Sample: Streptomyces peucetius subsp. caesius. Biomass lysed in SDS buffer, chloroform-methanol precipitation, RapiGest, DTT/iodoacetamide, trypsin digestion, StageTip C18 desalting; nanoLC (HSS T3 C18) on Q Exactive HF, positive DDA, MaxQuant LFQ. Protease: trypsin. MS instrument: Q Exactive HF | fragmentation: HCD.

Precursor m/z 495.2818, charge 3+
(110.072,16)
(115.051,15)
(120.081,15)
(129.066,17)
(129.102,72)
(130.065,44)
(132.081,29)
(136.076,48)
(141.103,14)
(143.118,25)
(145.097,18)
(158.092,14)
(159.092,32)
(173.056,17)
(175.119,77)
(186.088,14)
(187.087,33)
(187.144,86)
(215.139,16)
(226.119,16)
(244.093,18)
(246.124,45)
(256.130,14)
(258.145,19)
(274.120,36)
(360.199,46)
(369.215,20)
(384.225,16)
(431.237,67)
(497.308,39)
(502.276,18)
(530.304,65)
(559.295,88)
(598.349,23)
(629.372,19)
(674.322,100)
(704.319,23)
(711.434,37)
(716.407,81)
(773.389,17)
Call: TIKPGTLVDGAAGQR - almost certain
Chemical formula: C63H110N20O21
Calculated mass: 1482.8154 Da
Precursor mass error: +5.5 ppm
Explained intensity: 51%
Bond coverage: 9 of 14
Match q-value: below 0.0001
Order not fixed by the main ion series: T1-I2, K3-G5, T6-L7, G13-Q14
Fragment ions: 175.12 y1, 360.20 y3, 431.24 y4, 502.28 y5, 559.30 y6, 674.32 y7, 773.39 y8, 215.14 b2, 497.31 b5, 711.43 b7, 158.09 y1-NH3, 187.14 a2, 129.07 int. GA, 173.06 int. DG, 186.09 int. GQ, 244.09 int. DGA, 256.13 int. PGT, 369.22 int. PGTL, 384.23 int. KPGT